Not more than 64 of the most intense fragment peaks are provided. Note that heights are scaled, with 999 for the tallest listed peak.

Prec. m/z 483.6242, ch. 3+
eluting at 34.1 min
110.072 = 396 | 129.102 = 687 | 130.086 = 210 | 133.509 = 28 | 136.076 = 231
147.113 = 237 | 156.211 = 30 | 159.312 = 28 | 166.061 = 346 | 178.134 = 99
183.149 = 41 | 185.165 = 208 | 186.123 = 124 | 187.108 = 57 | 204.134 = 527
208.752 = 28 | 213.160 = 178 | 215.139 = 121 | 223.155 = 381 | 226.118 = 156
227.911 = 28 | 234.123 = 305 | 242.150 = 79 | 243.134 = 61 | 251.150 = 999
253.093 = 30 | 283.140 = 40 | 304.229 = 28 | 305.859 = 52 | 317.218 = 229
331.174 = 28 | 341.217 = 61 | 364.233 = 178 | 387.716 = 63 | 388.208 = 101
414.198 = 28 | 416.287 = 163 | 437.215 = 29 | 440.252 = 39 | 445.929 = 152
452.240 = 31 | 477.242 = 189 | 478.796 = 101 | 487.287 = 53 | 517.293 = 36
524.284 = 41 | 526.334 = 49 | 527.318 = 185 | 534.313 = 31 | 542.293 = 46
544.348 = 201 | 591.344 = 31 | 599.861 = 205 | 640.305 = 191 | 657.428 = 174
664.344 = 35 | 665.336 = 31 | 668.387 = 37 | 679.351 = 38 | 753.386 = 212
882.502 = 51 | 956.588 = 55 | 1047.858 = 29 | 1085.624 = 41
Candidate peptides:
1. LHLEGNKLQVLGK (high)
Mods: none | Elemental formula: C65H113N19O18 | Precursor error: -0.2 ppm | Share of listed intensity explained: 72% | Cleavages seen: 11 of 12 | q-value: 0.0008 | Species: Homo sapiens | Neutral mass: 1447.851 Da
Annotated peaks: 147.113 (y1), 204.134 (y2), 317.218 (y3), 416.287 (y4), 544.348 (y5), 657.428 (y6), 956.588 (y9), 478.796 (y9++), 1085.624 (y10), 599.861 (y11++), 668.387 (y12++), 445.929 (y12+++), 251.150 (b2), 364.233 (b3), 664.344 (b6), 517.293 (b9++), 129.102 (y1-H2O), 130.086 (y1-NH3), 186.123 (y2-H2O), 187.108 (y2-NH3), 527.318 (y5-NH3), 534.313 (y10-H2O++), 591.344 (y11-NH3++), 387.716 (b7-H2O++), 388.208 (b7-NH3++), 223.155 (a2), 185.165 (int VL-CO), 213.160 (int VL), 215.139 (int LE-CO), 242.150 (int LQ), 243.134 (int LE), 341.217 (int LQV), 414.198 (int LEGN), 437.215 (int HLEG), 110.072 (imm H)

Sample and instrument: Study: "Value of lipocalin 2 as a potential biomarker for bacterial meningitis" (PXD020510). Taxon: Homo sapiens. Conditions of this sample: material: cerebrospinal fluid. Protease used: trypsin. Spectrometer: Q Exactive HF.